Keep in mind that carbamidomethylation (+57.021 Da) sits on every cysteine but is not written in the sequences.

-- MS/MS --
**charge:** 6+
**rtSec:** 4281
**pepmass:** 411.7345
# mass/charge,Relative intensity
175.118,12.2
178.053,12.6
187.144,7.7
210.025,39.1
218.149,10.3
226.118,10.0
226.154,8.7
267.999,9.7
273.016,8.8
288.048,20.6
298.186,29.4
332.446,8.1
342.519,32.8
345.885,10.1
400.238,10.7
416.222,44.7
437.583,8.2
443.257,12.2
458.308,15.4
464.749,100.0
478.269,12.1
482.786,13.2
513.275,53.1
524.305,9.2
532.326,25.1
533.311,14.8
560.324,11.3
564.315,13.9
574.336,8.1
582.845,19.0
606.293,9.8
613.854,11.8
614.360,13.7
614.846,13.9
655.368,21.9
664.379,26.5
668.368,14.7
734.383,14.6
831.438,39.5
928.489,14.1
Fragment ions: y2 = 218.15, internal PQ = 226.12, internal PK = 226.15, y9+++ = 342.52, y7++ = 416.22, b12+++ = 443.26, y8++ = 464.75, b9++ = 482.79, y9++ = 513.28, b10++ = 532.33, y5 = 606.29, b11++ = 613.85, b11++ 13C = 614.36, b12-H2O++ = 655.37, b12++ = 664.38, y6 = 734.38, y7 = 831.44, y8 = 928.49
Peptide candidates:
1. TKGRPKAPQVYTIPPPKEQMAK (90%)
PTMs: none
Elemental formula: C111H185N31O30S
Monoisotopic mass: 2464.3624 Da
Error: +0.4 ppm
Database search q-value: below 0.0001
Neutral mass: 2464.363 Da

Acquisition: Species in the dataset: Homo sapiens and Mus musculus. The sample was digested using trypsin. Acquired on Q Exactive.